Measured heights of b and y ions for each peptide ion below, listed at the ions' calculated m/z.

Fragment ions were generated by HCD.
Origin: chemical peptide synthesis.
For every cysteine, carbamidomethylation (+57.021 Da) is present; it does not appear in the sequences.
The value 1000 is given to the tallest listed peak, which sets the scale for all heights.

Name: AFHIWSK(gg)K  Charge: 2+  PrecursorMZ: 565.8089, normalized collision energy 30
1. m=147.113 h=240 = y1
2. m=356.172 h=700 = b3
3. m=389.251 h=90 = y2
4. m=456.756 h=1000 = y6++
5. m=469.256 h=180 = b4
6. m=476.283 h=220 = y3
7. m=530.290 h=150 = y7++
8. m=655.335 h=70 = b5
9. m=662.362 h=760 = y4
10. m=742.367 h=50 = b6
11. m=775.446 h=580 = y5
12. m=912.505 h=160 = y6

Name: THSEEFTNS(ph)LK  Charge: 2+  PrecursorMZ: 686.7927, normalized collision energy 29
1. m=147.113 h=110 = y1
2. m=239.114 h=1000 = b2
3. m=260.197 h=80 = y2
4. m=326.146 h=150 = b3
5. m=427.195 h=30 = y3
6. m=455.188 h=50 = b4
7. m=541.238 h=20 = y4
8. m=584.231 h=80 = b5
9. m=636.269 h=150 = y10++
10. m=642.286 h=50 = y5
11. m=731.299 h=50 = b6
12. m=789.354 h=70 = y6
13. m=832.347 h=30 = b7
14. m=918.397 h=30 = y7
15. m=946.390 h=30 = b8
16. m=1047.439 h=50 = y8
17. m=1134.471 h=550 = y9

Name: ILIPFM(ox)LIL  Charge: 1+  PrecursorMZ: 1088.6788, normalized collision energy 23
1. m=584.381 h=10 = b5
2. m=731.416 h=380 = b6
3. m=749.427 h=1000 = y6
4. m=844.500 h=500 = b7
5. m=862.511 h=270 = y7
6. m=957.584 h=340 = b8

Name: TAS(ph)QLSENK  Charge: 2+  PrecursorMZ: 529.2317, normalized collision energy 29
1. m=147.113 h=190 = y1
2. m=173.092 h=650 = b2
3. m=261.156 h=480 = y2
4. m=340.090 h=60 = b3
5. m=359.690 h=30 = y6++
6. m=390.198 h=140 = y3
7. m=468.149 h=50 = b4
8. m=477.230 h=1000 = y4
9. m=581.233 h=40 = b5
10. m=590.314 h=640 = y5
11. m=718.373 h=220 = y6
12. m=885.371 h=640 = y7
13. m=956.408 h=40 = y8

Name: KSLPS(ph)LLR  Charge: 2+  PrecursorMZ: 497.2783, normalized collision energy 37
1. m=175.119 h=1000 = y1
2. m=216.134 h=260 = b2
3. m=288.203 h=280 = y2
4. m=329.218 h=380 = b3
5. m=333.173 h=200 = y5++
6. m=401.287 h=220 = y3
7. m=665.338 h=100 = y5
8. m=865.454 h=160 = y7

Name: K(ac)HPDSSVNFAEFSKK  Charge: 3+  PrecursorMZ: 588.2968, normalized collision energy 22
1. m=308.172 h=370 = b2
2. m=355.198 h=30 = y6++
3. m=397.196 h=20 = b7++
4. m=428.732 h=80 = y7++
5. m=454.217 h=120 = b8++
6. m=485.753 h=140 = y8++
7. m=509.308 h=60 = y4
8. m=527.751 h=110 = b9++
9. m=535.287 h=20 = y9++
10. m=563.270 h=60 = b10++
11. m=578.803 h=20 = y10++
12. m=622.320 h=20 = y11++
13. m=627.791 h=60 = b11++
14. m=638.351 h=190 = y5
15. m=694.315 h=170 = b6
16. m=709.388 h=230 = y6
17. m=728.359 h=1000 = y13++
18. m=793.384 h=130 = b7
19. m=796.889 h=30 = y14++
20. m=808.889 h=20 = b14++
21. m=856.456 h=150 = y7
22. m=907.427 h=200 = b8
23. m=970.499 h=140 = y8